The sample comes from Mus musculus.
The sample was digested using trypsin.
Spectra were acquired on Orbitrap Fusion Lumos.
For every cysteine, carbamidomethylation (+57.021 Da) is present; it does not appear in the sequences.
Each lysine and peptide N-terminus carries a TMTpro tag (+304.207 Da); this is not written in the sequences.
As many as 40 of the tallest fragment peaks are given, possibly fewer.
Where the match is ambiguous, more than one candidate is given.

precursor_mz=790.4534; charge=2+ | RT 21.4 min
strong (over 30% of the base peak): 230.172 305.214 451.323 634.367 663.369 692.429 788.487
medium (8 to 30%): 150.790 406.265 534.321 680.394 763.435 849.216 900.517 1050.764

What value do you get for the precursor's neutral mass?
Subtract 1.00728 from the m/z and multiply the result by 2: 1578.892 Da.

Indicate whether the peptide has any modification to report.
No.

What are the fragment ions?
mz,ion
692.429,y4
663.369,b3
305.214,whole tag
451.323,y1
406.265,b1
900.517,y6-17
534.321,b2

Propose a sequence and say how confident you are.
- TQEQPPGSK (prob. 0.99)

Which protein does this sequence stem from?
Rho GTPase-activating protein 23 (Arhgap23, Q69ZH9), residues 864 to 872.

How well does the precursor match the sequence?
Calculated m/z: 790.4504; error: +3.8 ppm.

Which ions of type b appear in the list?
b1, b2 and b3.

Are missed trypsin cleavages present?
Missed sites: 0.